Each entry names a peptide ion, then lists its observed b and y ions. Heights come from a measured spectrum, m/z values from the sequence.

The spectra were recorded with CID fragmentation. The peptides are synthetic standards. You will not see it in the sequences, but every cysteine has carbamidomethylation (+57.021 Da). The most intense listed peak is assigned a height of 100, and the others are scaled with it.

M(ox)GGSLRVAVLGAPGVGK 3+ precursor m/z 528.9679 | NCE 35
152.105	1	y3++
204.134	1	y2
205.064	1	b2
229.142	1	y5++
262.086	1	b3
264.661	1	y6++
293.171	1	y7++
303.203	1	y3
309.655	1	b6++
349.118	1	b4
349.713	14	y8++
359.189	3	b7++
360.224	2	y4
394.708	19	b8++
399.248	5	y9++
434.766	1	y10++
444.242	35	b9++
457.277	16	y5
462.202	1	b5
484.300	1	y11++
500.784	58	b10++
528.314	1	y6
529.295	1	b11++
562.351	2	y12++
564.813	12	b12++
585.336	100	y7
613.340	1	b13++
618.303	1	b6
618.893	4	y13++
662.409	5	y14++
690.920	10	y15++
691.385	10	b15++
698.420	25	y8
717.371	1	b7
719.430	7	y16++
719.895	7	b16++
788.408	9	b8
797.488	10	y9
868.525	2	y10
887.477	20	b9
967.594	1	y11
1000.561	1	b10
1057.582	1	b11
1128.619	1	b12
1282.694	1	b14

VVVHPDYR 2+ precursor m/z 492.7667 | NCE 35
175.119	1	y1
199.144	8	b2
218.139	1	b4++
275.635	1	y4++
298.213	2	b3
324.179	1	b6++
338.182	100	y2
344.164	21	y5++
393.698	31	y6++
405.711	1	b7++
435.271	21	b4
443.233	6	y7++
453.209	1	y3
532.324	1	b5
550.262	45	y4
647.351	82	b6
687.321	19	y5
786.389	16	y6
810.414	1	b7
885.458	1	y7

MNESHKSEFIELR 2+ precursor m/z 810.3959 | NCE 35
246.091	2	b2
288.203	21	y2
364.163	1	b6++
375.133	3	b3
417.246	8	y3
447.240	1	y7++
462.165	2	b4
472.201	1	b8++
511.287	2	y8++
530.330	7	y4
579.817	13	y9++
599.224	19	b5
602.277	1	b10++
623.333	20	y10++
666.798	1	b11++
677.398	25	y5
687.854	13	y11++
727.319	41	b6
744.876	14	y12++
806.441	1	y6
814.351	1	b7
893.473	100	y7
943.394	9	b8
1021.568	54	y8
1090.462	5	b9
1158.627	19	y9
1203.546	8	b10
1245.659	12	y10
1332.589	21	b11
1374.701	3	y11
1445.673	7	b12
1488.744	1	y12

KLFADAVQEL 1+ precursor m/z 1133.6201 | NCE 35
389.203	5	y3
389.255	5	b3
460.292	8	b4
488.271	1	y4
559.309	4	y5
575.319	34	b5
646.356	19	b6
674.336	3	y6
745.373	92	y7
745.424	92	b7
873.483	51	b8
892.441	5	y8
1002.525	100	b9
1005.525	3	y9

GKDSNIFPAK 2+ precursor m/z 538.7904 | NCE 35
186.124	18	b2
218.150	6	y2
288.181	1	y5++
301.151	11	b3
308.158	1	b6++
315.203	72	y3
345.203	1	y6++
381.693	1	b7++
388.183	4	b4
430.219	4	b8++
446.232	1	y8++
462.271	51	y4
465.738	1	b9++
502.226	4	b5
510.280	11	y9++
575.355	12	y5
615.310	20	b6
689.398	13	y6
762.378	54	b7
776.430	40	y7
859.431	3	b8
891.457	100	y8
930.468	21	b9
1019.552	1	y9

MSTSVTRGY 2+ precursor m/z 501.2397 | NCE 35
182.081	12	y1
219.080	34	b2
239.103	26	y2
298.164	7	y5++
320.127	8	b3
341.680	4	y6++
382.192	6	b7++
392.203	31	y7++
395.204	28	y3
407.159	11	b4
410.703	5	b8++
435.719	5	y8++
496.251	62	y4
506.228	7	b5
595.320	65	y5
607.276	5	b6
682.352	79	y6
763.377	42	b7
783.400	100	y7
820.398	16	b8
870.432	41	y8

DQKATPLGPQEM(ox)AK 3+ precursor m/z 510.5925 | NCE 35
147.113	1	y1
183.096	1	y3++
218.150	1	y2
222.116	1	b4++
244.093	4	b2
321.166	6	b6++
360.173	100	y6++
365.185	3	y3
372.188	1	b3
377.708	22	b7++
388.684	94	y7++
406.219	31	b8++
443.225	2	b4
445.226	1	y8++
454.745	2	b9++
493.752	63	y9++
494.228	63	y4
518.775	1	b10++
544.273	26	b5
544.276	26	y10++
579.795	3	y11++
583.296	2	b11++
622.286	6	y5
641.325	1	b6
643.842	18	y12++
656.814	2	b12++
692.332	6	b13++
719.339	35	y6
754.409	34	b7
776.361	35	y7
811.431	35	b8
889.445	2	y8
908.484	1	b9
986.498	1	y9

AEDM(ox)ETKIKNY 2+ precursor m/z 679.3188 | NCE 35
201.087	2	b2
296.124	24	y2
316.114	5	b3
333.203	1	y5++
411.171	1	b7++
424.219	29	y3
448.248	1	y7++
463.149	4	b4
521.766	26	y8++
531.760	18	b9++
537.303	20	y4
579.279	52	y9++
588.782	100	b10++
592.192	9	b5
643.800	6	y10++
665.398	13	y5
693.240	9	b6
766.446	20	y6
821.335	14	b7
895.488	10	y7
934.419	52	b8
1042.524	5	y8
1062.514	44	b9
1157.551	5	y9
1176.557	1	b10
1286.593	1	y10

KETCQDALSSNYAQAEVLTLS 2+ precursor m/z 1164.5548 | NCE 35
359.193	2	b3
433.266	6	y4
519.223	3	b4
532.334	5	y5
647.282	8	b5
661.377	9	y6
699.304	2	b12++
732.414	5	y7
762.309	21	b6
798.852	2	b14++
833.346	31	b7
834.370	19	b15++
860.472	11	y8
898.891	19	b16++
931.509	15	y9
946.430	100	b8
948.426	62	b17++
1033.462	46	b9
1094.573	89	y10
1120.494	30	b10
1208.616	4	y11
1234.537	15	b11
1295.648	5	y12
1382.680	14	y13
1397.600	37	b12
1468.637	29	b13
1495.764	7	y14
1566.801	3	y15
1596.696	24	b14
1667.733	13	b15
1681.828	1	y16
1796.776	19	b16
1809.886	2	y17
1895.844	24	b17
1969.917	1	y18

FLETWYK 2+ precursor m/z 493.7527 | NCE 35
147.113	1	y1
261.160	26	b2
310.176	2	y2
363.676	1	y5++
390.202	5	b3
420.219	1	y6++
496.255	1	y3
597.303	15	y4
677.329	1	b5
726.346	100	y5
839.430	7	y6
840.393	4	b6